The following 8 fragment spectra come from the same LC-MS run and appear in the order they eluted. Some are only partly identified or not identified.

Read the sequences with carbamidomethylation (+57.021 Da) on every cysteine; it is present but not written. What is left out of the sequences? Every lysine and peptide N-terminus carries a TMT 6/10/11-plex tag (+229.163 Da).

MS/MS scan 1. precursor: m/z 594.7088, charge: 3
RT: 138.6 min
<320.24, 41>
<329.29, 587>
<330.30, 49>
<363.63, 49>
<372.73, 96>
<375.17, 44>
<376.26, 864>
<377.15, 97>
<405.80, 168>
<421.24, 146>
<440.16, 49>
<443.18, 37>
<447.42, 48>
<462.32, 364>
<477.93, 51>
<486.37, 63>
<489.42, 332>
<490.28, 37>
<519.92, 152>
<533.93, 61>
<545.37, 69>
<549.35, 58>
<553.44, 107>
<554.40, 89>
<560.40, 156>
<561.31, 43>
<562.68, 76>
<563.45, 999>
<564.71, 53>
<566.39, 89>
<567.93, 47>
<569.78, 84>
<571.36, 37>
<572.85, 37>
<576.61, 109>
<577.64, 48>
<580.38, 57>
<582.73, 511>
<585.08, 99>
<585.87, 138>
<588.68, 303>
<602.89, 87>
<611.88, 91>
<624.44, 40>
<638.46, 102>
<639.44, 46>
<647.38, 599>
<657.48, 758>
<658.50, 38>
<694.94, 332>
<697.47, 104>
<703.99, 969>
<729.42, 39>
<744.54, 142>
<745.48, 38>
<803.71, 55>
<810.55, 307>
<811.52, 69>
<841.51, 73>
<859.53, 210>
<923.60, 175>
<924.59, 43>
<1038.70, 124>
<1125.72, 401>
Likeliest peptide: PLLSGLLDSPALK
P(correct): 0.99
Mods: only the fixed ones
Precursor mass error: -1.3 ppm
Intensity explained: 80%
Protein's organism: Homo sapiens
Fragment annotation: [(329.29, "y4²⁺"), (372.73, "y5²⁺"), (376.26, "y1"), (377.15, "y1+i"), (405.80, "b6²⁺"), (421.24, "y6-H2O²⁺"), (462.32, "b7²⁺"), (489.42, "y2"), (490.28, "y2+i"), (519.92, "b8²⁺"), (553.44, "b3"), (560.40, "y3"), (561.31, "y3+i"), (563.45, "b9²⁺"), (588.68, "parent-H2O³⁺"), (602.89, "b10-H2O²⁺"), (611.88, "b10²⁺"), (638.46, "b11-H2O²⁺"), (647.38, "b11²⁺"), (657.48, "y4"), (658.50, "y4+i"), (694.94, "b12-H2O²⁺"), (697.47, "b5"), (703.99, "b12²⁺"), (744.54, "y5"), (745.48, "y5+i"), (810.55, "b6"), (811.52, "b6+i"), (841.51, "y6-H2O"), (859.53, "y6"), (923.60, "b7"), (924.59, "b7+i"), (1038.70, "b8"), (1125.72, "b9")]

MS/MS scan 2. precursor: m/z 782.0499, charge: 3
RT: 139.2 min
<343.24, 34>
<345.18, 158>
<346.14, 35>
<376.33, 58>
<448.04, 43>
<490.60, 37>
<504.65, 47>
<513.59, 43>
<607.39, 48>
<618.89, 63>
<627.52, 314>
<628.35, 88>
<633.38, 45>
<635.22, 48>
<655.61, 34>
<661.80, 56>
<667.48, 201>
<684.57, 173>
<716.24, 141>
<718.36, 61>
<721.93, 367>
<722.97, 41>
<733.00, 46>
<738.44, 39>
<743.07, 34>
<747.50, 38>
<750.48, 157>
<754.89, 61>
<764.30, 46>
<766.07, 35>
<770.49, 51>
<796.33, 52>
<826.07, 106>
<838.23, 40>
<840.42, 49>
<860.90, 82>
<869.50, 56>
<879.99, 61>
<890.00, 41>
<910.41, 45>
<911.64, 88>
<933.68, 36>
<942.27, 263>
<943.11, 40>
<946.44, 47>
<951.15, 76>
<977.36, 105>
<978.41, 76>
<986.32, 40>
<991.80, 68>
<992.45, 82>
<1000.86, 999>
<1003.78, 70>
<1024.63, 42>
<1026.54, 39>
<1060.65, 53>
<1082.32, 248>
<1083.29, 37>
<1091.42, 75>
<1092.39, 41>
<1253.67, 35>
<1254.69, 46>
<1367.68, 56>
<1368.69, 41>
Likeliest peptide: IPDPSTWNLNPDASYVYY
P(correct): 0.90
Mods: only the fixed ones
Precursor mass error: +0.7 ppm
Intensity explained: 50%
Protein's organism: Homo sapiens
Fragment annotation: [(343.24, "b1"), (345.18, "y2"), (607.39, "y4"), (627.52, "b9²⁺"), (684.57, "b10²⁺"), (733.00, "b11²⁺"), (826.07, "b13²⁺"), (840.42, "b6"), (860.90, "b14-H2O²⁺ or b14-NH3²⁺"), (869.50, "b14²⁺"), (951.15, "b15²⁺"), (977.36, "y8"), (978.41, "y8+i"), (992.45, "y17-H2O²⁺ or b16-NH3²⁺"), (1000.86, "b16²⁺"), (1026.54, "b7"), (1082.32, "b17²⁺"), (1091.42, "y9"), (1092.39, "y9+i"), (1253.67, "b9"), (1367.68, "b10"), (1368.69, "b10+i")]

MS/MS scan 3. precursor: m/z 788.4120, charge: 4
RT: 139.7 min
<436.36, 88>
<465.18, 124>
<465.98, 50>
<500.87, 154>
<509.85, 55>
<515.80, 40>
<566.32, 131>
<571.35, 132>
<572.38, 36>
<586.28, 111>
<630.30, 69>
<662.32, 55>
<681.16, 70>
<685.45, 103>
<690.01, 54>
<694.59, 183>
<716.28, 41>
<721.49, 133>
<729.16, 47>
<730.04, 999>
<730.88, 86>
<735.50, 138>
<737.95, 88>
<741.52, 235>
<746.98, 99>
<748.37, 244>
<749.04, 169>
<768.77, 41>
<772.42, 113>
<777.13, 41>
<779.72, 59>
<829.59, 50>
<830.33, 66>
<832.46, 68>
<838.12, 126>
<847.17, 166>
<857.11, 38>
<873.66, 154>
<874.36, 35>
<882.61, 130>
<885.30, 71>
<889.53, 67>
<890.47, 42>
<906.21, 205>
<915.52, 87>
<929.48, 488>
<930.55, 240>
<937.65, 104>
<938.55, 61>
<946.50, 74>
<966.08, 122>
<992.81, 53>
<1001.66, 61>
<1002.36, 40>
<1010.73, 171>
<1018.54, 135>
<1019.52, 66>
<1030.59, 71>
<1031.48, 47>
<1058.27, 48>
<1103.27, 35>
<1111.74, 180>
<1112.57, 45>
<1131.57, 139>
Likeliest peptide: SGVISDTELQQALSNGTW[Trp->Kynurenin]TPFNPVTVR
P(correct): 0.90
Mods: oxidation to kynurenine on W18
Precursor mass error: -0.2 ppm
Intensity explained: 52%
Protein's organism: Homo sapiens
Fragment annotation: [(515.80, "y9²⁺"), (571.35, "y5"), (572.38, "y5+i"), (586.28, "b4"), (685.45, "y6"), (730.04, "b12²⁺"), (737.95, "y13-H2O²⁺"), (746.98, "y13²⁺"), (832.46, "y7"), (847.17, "y15²⁺"), (882.61, "y16²⁺"), (889.53, "b7"), (890.47, "b7+i"), (915.52, "b16²⁺"), (929.48, "y8"), (930.55, "y8+i"), (946.50, "y17²⁺"), (966.08, "b17²⁺"), (1010.73, "y18²⁺"), (1018.54, "b8"), (1019.52, "b8+i"), (1030.59, "y9"), (1031.48, "y9+i"), (1111.74, "b19²⁺"), (1131.57, "b9 or y20²⁺")]

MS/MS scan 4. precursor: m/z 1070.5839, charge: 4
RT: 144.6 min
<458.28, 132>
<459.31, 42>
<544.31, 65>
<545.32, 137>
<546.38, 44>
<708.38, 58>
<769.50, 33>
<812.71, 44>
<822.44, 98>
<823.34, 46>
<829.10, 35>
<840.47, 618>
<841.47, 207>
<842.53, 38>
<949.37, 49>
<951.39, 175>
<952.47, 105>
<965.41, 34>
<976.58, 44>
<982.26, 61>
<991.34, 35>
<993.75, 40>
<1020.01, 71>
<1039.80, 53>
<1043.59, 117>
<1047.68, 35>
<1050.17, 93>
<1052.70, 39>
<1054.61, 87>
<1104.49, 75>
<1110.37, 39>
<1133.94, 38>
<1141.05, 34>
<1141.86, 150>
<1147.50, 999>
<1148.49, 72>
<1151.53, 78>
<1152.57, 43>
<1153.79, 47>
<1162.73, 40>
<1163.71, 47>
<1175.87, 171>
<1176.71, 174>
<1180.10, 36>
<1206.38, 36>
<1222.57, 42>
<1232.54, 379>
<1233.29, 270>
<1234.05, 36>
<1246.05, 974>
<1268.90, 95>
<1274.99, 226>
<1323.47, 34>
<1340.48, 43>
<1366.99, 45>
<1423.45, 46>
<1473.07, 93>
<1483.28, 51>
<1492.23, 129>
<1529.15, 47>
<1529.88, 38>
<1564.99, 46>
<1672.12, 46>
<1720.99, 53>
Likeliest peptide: ATAAPAGAPPQPQDLEFTKLPN[Deamidated]GLVIASLENYSPVSR
P(correct): 0.50
Close rivals: ATAAPAGAPPQPQDLEFTKLPNGLVIASLENYSPVSR via the M+1 peak (0.25); ATAAPAGAPPQ[Deamidated]PQDLEFTKLPNGLVIASLENYSPVSR (0.05)
Protein's organism: Homo sapiens
Fragment annotation, taking the likeliest candidate: [(458.28, "y4"), (459.31, "y4+i"), (544.31, "b4"), (545.32, "y5"), (546.38, "y5+i"), (708.38, "y6"), (769.50, "b7"), (822.44, "y7"), (823.34, "y7+i"), (840.47, "b8"), (841.47, "b8+i"), (951.39, "y8"), (952.47, "y8+i"), (1147.50, "y29³⁺"), (1151.53, "y10"), (1152.57, "y10+i"), (1162.73, "b11"), (1175.87, "b19²⁺"), (1222.57, "y11"), (1232.54, "b20²⁺"), (1246.05, "y33³⁺"), (1366.99, "b23²⁺"), (1423.45, "b24²⁺"), (1473.07, "b25²⁺"), (1564.99, "b27²⁺"), (1672.12, "y28²⁺")]

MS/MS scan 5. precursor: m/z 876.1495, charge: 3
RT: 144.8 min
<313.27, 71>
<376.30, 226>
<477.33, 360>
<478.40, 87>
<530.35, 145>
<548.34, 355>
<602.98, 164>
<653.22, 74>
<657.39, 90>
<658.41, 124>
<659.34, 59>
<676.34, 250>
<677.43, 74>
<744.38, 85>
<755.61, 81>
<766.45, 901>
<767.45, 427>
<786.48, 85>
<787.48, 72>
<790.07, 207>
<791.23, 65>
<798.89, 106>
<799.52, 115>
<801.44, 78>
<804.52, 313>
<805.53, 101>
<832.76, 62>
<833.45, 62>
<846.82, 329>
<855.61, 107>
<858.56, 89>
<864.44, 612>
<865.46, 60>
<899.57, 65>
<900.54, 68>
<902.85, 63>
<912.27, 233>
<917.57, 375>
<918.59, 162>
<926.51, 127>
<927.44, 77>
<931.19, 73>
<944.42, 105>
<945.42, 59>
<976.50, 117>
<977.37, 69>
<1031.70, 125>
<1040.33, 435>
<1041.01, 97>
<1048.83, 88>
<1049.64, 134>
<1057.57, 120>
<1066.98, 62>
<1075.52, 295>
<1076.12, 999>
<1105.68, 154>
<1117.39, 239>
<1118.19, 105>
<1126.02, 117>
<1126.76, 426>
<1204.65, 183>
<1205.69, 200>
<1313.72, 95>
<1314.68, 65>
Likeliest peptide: YM[Oxidation]LLPNQVW[Trp->Kynurenin]DSIIQQATK
P(correct): 0.85
Mods: oxidation on M2 and oxidation to kynurenine on W9
Precursor mass error: +0.9 ppm
Intensity explained: 58%
Protein's organism: Homo sapiens
Fragment annotation: [(376.30, "y1"), (477.33, "y2"), (478.40, "y2+i"), (530.35, "y3-H2O"), (548.34, "y3"), (602.98, "b8²⁺"), (653.22, "b3"), (658.41, "y4-H2O"), (659.34, "y4-H2O+i"), (676.34, "y4"), (677.43, "y4+i"), (755.61, "b10²⁺"), (766.45, "b4"), (767.45, "b4+i"), (786.48, "y5-H2O"), (790.07, "b11-H2O²⁺"), (798.89, "b11²⁺"), (804.52, "y5"), (805.53, "y5+i"), (855.61, "b12²⁺"), (899.57, "y6-H2O"), (900.54, "y6-NH3"), (912.27, "b13²⁺"), (917.57, "y6"), (918.59, "y6+i"), (931.19, "y14²⁺"), (976.50, "b14²⁺"), (1040.33, "b15²⁺"), (1075.52, "b16²⁺"), (1105.68, "b7"), (1117.39, "b17-H2O²⁺ or y17²⁺"), (1126.02, "b17²⁺"), (1204.65, "b8")]

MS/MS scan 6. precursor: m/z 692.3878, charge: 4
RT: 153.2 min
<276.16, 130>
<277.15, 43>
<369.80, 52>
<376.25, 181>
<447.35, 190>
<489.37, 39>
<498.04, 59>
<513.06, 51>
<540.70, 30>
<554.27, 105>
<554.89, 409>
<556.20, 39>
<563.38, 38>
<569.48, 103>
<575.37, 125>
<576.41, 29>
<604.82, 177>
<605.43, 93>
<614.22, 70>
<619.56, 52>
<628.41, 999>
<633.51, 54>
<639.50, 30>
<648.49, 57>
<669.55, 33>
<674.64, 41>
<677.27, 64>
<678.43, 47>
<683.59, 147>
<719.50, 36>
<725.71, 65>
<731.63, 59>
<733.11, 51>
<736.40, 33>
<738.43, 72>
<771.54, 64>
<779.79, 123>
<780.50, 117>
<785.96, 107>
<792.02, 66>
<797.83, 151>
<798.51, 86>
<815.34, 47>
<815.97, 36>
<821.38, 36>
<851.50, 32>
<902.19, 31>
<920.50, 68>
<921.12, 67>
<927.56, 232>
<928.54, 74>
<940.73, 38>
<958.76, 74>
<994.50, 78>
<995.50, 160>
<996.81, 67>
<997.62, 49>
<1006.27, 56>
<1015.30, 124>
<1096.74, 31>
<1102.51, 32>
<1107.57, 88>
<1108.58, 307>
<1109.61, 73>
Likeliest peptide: LVNLEEPLASTYQDILYQAK
P(correct): 0.99
Mods: only the fixed ones
Precursor mass error: -1.3 ppm
Intensity explained: 30%
Protein's organism: Homo sapiens
Fragment annotation: [(376.25, "y1"), (447.35, "y2"), (569.48, "b8²⁺"), (575.37, "y3"), (576.41, "y3+i"), (604.82, "b9²⁺ or y8²⁺"), (648.49, "b10²⁺"), (669.55, "b4"), (736.40, "y10²⁺"), (738.43, "y4"), (779.79, "y11²⁺"), (780.50, "b5-H2O or b12²⁺"), (798.51, "b5"), (851.50, "y5"), (920.50, "y14²⁺"), (927.56, "b6"), (928.54, "b6+i"), (1015.30, "b16²⁺"), (1096.74, "b17²⁺")]

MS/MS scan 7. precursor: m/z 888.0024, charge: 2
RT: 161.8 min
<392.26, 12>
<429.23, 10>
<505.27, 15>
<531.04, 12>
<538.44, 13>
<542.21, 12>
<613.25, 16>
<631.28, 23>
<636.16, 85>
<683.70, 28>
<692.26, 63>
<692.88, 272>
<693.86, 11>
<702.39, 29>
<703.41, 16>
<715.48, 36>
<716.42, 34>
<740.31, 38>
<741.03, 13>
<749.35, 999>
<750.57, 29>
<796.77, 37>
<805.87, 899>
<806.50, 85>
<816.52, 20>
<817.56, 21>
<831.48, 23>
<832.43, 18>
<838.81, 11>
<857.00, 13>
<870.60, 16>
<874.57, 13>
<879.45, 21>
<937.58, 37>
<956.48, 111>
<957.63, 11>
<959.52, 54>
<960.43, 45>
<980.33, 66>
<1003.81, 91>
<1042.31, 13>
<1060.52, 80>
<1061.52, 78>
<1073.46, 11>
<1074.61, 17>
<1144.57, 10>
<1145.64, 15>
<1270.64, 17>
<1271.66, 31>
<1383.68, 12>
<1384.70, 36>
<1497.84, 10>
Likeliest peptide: CGAIAEQTPILLLF
P(correct): 0.90
Mods: only the fixed ones
Precursor mass error: +0.0 ppm
Intensity explained: 8%
Protein's organism: Homo sapiens
Fragment annotation: [(392.26, "y3"), (631.28, "b4"), (702.39, "b5"), (703.41, "b5+i"), (715.48, "y6"), (831.48, "b6"), (959.52, "b7"), (1060.52, "b8"), (1270.64, "b10")]

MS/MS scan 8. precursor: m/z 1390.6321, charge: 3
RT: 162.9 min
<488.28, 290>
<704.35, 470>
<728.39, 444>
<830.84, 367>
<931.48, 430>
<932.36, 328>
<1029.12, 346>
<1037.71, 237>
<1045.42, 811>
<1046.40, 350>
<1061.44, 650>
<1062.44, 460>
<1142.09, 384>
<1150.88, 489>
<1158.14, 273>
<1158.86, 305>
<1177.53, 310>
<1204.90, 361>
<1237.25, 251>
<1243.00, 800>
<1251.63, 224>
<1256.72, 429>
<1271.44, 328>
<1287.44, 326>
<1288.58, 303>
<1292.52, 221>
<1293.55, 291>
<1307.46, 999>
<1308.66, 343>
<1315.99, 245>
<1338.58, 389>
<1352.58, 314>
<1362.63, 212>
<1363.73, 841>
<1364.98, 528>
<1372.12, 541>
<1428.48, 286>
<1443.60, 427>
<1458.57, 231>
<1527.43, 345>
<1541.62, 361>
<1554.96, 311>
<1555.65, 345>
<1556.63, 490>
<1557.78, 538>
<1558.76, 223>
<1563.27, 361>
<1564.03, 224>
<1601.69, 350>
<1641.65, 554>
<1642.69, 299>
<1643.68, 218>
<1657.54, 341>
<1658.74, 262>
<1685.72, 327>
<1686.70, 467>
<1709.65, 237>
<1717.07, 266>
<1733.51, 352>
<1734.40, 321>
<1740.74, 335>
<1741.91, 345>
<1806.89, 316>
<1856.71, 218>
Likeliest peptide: DNGPDGM[Oxidation]EPEGVIESNWNEIVDSFDDMNLSESLLR via the M+1 peak
P(correct): 0.85
Close rivals: DNGPDGM[Oxidation]EPEGVIESN[Deamidated]WNEIVDSFDDMNLSESLLR (0.10)
The extra dalton could be deamidation or an isotope peak.
Mods: oxidation on M7
Intensity explained: 44%
Protein's organism: Homo sapiens
Fragment annotation, taking the likeliest candidate: [(488.28, "y4"), (704.35, "y6"), (728.39, "b5"), (931.48, "y8"), (1061.44, "b8"), (1142.09, "y19²⁺"), (1158.86, "b19²⁺"), (1177.53, "y10"), (1243.00, "y21²⁺"), (1287.44, "b10"), (1288.58, "b10+i"), (1292.52, "y11"), (1307.46, "y22²⁺"), (1363.73, "y23²⁺"), (1443.60, "b12"), (1554.96, "y27²⁺"), (1556.63, "b13"), (1557.78, "b13+i"), (1641.65, "y14"), (1642.69, "y14+i"), (1685.72, "b14"), (1733.51, "b29²⁺"), (1740.74, "y15"), (1741.91, "y15+i")]

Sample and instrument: The sample originates from Homo sapiens. Experimental condition: fraction: 17. The protein sample was treated with trypsin for digestion. Fragmentation by CID; spectra measured on Orbitrap Fusion Lumos. Fragments were measured at unit resolution, so match them within 0.5 m/z.